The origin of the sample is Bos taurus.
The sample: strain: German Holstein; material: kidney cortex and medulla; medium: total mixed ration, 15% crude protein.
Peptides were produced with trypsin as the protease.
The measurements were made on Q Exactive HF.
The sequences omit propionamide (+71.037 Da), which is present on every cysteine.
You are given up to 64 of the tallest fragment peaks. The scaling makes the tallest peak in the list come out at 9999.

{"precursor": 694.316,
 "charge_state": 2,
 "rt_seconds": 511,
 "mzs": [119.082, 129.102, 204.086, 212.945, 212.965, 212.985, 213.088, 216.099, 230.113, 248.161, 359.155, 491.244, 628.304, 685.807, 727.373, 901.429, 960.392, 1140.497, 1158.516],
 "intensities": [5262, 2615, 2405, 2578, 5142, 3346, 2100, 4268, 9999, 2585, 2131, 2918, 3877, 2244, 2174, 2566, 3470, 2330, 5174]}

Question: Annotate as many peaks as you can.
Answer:
y2 248.161
y4 491.244
y5 628.304
y6 727.373
y9 1158.516
b2 230.113
b3 359.155
y1-H2O 129.102
y9-H2O 1140.497
b2-NH3 213.088
prec-NH3++ 685.807

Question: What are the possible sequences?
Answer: TQEQCVHNETK
Chance of being right: 99%

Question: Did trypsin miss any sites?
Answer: Zero missed sites.